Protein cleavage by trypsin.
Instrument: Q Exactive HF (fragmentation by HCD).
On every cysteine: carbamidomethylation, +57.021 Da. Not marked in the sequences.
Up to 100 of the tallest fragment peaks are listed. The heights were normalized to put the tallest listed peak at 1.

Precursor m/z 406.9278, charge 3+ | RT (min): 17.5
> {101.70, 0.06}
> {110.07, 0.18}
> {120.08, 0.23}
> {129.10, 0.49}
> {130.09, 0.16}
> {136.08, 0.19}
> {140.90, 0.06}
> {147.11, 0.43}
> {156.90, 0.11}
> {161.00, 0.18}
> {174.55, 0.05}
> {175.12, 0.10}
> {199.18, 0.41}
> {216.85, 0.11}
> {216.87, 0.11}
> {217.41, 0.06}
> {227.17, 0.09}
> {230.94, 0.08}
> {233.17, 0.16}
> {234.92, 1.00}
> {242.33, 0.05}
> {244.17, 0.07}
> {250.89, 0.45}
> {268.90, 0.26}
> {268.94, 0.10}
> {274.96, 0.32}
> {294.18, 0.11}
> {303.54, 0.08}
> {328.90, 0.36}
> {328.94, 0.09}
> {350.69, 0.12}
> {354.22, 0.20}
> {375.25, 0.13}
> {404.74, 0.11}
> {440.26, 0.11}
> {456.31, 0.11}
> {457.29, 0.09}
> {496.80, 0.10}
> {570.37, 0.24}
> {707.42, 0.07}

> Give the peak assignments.
147.11 [y_1 +K], 244.17 [y_2 +P], 457.29 [y_4 +GR], 570.37 [y_5 +L], 707.42 [y_6 +H], 354.22 [y_6^2], 404.74 [y_7^2 +T], 440.26 [y_8^2 +A], 496.80 [y_9^2 +I], 227.17 [b_2 +LI], 129.10 [y_1-18], 130.09 [y_1-17], 199.18 [a_2], 110.07 [immonium H]

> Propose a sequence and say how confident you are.
LIIATHLGRPK, 0.99

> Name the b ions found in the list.
b2.

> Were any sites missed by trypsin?
There are none.

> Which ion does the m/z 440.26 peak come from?
That peak, m/z 440.26, is y_8^2: the last 8 residues (ATHLGRPK), charge 2+.

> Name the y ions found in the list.
y1, y2, y4, y5, y6, y7, y8 and y9.